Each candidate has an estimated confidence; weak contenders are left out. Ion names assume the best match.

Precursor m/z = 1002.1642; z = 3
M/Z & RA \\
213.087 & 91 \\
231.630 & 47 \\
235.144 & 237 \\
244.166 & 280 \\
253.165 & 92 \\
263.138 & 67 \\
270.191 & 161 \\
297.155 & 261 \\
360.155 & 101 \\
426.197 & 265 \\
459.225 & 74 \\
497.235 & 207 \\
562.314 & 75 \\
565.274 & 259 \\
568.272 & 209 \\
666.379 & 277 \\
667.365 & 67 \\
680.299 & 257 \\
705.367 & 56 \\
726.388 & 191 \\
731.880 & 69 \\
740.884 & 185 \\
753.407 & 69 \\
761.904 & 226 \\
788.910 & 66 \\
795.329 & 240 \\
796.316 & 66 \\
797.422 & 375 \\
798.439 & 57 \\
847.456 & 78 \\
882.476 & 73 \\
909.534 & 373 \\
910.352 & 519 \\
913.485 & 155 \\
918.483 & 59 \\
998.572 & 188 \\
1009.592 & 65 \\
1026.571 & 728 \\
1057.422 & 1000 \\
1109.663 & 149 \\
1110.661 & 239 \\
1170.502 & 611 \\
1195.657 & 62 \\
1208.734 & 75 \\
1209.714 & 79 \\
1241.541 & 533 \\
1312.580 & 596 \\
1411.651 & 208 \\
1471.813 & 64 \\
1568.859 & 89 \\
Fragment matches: 565.274 y4 | 680.299 y5 | 795.329 y6 | 910.352 y7 | 1057.422 y8 | 1170.502 y9 | 1241.541 y10 | 1312.580 y11 | 1411.651 y12 | 270.191 b2 | 913.485 b8 | 1026.571 b9 | 562.314 b10^2 | 726.388 b13^2 | 761.904 b14^2 | 797.422 b15^2 | 882.476 b17^2 | 253.165 b2-17 | 788.910 b15-17^2 | 998.572 a9 | 297.155 int(PAQ) | 426.197 int(PAQE) | 497.235 int(PAQEA) | 568.272 int(PAQEAA)
Top hit: IRPPFNTSIPAQEAAVAALFDDDFQDR - 99%
Molecular formula: C134H202N36O43; Calculated monoisotopic mass: 3003.4726 Da; Precursor error: -0.6 ppm; Matched intensity: 71%; Bonds covered: 15 of 26; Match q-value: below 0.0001; Observed mass: 3003.471 Da

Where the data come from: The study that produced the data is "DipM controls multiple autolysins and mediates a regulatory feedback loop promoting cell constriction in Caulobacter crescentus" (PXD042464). The material is from Caulobacter vibrioides. Sample conditions: strain: NA1000 derivative; material: cells; extract: anti-FLAG co-immunoprecipitation after formaldehyde crosslinking. The digestion used trypsin. Peptides were fragmented with HCD and the spectra were recorded on Q Exactive Plus.